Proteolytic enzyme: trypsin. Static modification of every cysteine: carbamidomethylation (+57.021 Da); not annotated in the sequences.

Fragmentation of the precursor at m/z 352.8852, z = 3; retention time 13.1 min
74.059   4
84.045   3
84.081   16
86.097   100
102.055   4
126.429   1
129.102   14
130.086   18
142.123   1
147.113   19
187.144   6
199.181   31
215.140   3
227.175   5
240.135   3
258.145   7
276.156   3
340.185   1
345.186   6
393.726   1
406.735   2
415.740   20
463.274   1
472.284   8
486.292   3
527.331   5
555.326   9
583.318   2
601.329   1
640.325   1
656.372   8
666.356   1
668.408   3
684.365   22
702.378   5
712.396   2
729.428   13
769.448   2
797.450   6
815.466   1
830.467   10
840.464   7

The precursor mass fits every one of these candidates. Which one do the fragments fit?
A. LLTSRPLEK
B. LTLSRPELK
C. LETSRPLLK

A - LLTSRPLEK. b and y ions matched: 10 for A, 8 for B and 6 for C.

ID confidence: secure
Peak assignments: 86.097 -> L/I immonium, 199.181 -> a2, 415.740 -> y7(2+), 147.113 -> y1, 130.086 -> y1-17, 84.081 -> K-17 immonium, 129.102 -> y1-18, 729.428 -> y6, 830.467 -> y7, 472.284 -> y8(2+), 258.145 -> y2-18, 187.144 -> LT-28 internal, 345.186 -> TSR internal, 227.175 -> b2, 74.059 -> y1(2+), 102.055 -> E immonium, 215.140 -> LT internal, 486.292 -> y4, 668.408 -> b6, 84.045 -> E-18 immonium, 276.156 -> y2, 712.396 -> y6-17, 406.735 -> y7-18(2+), 463.274 -> y8-18(2+), 340.185 -> PLE internal